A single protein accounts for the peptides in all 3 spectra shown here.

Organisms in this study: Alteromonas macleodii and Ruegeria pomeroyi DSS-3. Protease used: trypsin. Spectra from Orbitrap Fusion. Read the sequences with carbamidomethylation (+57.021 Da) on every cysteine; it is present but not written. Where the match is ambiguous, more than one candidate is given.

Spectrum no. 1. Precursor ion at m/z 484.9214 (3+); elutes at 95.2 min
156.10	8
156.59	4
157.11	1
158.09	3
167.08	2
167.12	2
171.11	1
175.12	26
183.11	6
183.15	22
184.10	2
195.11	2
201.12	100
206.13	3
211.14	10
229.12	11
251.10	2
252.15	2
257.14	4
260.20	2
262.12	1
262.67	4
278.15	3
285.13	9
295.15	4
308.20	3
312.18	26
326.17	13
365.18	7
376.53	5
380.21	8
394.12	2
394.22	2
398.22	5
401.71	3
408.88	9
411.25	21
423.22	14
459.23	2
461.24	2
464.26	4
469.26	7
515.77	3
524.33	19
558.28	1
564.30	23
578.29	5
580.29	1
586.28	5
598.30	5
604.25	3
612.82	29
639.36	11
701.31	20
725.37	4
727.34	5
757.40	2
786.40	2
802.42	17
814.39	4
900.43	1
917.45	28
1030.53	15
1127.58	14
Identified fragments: 175.12: y1 | 312.18: y2 | 156.59: y2++ | 411.25: y3 | 206.13: y3++ | 524.33: y4 | 262.67: y4++ | 639.36: y5 | 802.42: y6 | 401.71: y6++ | 917.45: y7 | 459.23: y7++ | 1030.53: y8 | 515.77: y8++ | 1127.58: y9 | 564.30: y9++ | 376.53: y9+++ | 612.82: y10++ | 408.88: y10+++ | 229.12: b2 | 326.17: b3 | 423.22: b4 | 814.39: b7 | 157.11: y1-H2O | 158.09: y1-NH3 | 295.15: y2-NH3 | 394.22: y3-NH3 | 201.12: a2 | 786.40: a7 | 167.12: int PP-CO | 183.15: int IP-CO | 195.11: int PP | 211.14: int IP | 308.20: int IPP | 394.12: int DYD | 586.28: int PPLDY | 701.31: int PPLDYD
Sequence: DIPPLDYDLVHR
Reliability: 0.99
Looks chimeric with: HFLAEEFNVSMK (3+), giving 278.15: y2 | 285.13: b2 | 365.18: y3 | 398.22: b3 | 464.26: y4 | 469.26: b4 | 578.29: y5 | 598.30: b5 | 725.37: y6 | 727.34: b6

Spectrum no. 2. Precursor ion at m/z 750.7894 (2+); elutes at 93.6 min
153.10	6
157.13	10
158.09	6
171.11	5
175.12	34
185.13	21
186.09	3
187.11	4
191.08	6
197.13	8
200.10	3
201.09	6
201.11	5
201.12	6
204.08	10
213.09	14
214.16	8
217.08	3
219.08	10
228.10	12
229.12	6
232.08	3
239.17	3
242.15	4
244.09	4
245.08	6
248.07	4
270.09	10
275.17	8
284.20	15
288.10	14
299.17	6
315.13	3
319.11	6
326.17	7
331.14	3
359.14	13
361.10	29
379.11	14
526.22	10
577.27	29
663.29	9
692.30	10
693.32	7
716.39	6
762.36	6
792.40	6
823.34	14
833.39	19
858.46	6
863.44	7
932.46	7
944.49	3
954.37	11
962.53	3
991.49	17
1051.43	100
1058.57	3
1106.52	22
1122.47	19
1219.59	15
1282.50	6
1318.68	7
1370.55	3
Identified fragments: 175.12: y1 | 577.27: y4 | 692.30: y5 | 823.34: y6 | 954.37: y7 | 1051.43: y8 | 526.22: y8++ | 1122.47: y9 | 1282.50: y10 | 219.08: b2 | 379.11: b3 | 158.09: y1-NH3 | 361.10: b3-H2O | 191.08: a2 | 204.08: int CA-CO | 217.08: int TD | 232.08: int CA | 248.07: int SC | 319.11: int SCA
Sequence: MSCAPMMDWTDR
Reliability: 0.99

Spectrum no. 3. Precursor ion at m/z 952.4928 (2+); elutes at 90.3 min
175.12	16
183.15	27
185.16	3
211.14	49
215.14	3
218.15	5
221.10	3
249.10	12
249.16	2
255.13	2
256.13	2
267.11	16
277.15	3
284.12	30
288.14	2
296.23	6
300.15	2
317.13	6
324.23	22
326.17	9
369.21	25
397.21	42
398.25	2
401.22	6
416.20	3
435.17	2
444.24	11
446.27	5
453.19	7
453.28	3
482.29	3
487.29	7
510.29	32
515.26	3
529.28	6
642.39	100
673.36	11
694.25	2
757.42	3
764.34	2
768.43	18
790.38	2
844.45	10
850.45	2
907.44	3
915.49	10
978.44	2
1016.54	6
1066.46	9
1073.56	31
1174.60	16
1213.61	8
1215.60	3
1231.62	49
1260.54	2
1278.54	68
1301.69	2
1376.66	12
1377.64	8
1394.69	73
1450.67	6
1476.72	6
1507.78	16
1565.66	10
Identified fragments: 175.12: y1 | 446.27: y4 | 642.39: y6 | 757.42: y7 | 844.45: y8 | 915.49: y9 | 1016.54: y10 | 1073.56: y11 | 1174.60: y12 | 1231.62: y13 | 1394.69: y14 | 1507.78: y15 | 284.12: b3 | 397.21: b4 | 510.29: b5 | 673.36: b6 | 1213.61: y13-H2O | 850.45: y17-H2O++ | 256.13: a3 | 369.21: a4 | 482.29: a5 | 183.15: int PL-CO | 211.14: int PL | 249.16: int IY-CO | 277.15: int IY | 324.23: int PLI | 326.17: int DPL | 487.29: int PLIY
Sequence: ADPLIYGTGTASDPVTAVR
Reliability: 0.99

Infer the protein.
tRNA-dihydrouridine(20/20a) synthase (dusA, Q5LQV9, Ruegeria pomeroyi).

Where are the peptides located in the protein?
MSCAPMMDWTDR (13-24), DIPPLDYDLVHR (187-198), ADPLIYGTGTASDPVTAVR (248-266).

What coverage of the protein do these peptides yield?
Residue count: 43 covered of 344 total (12%).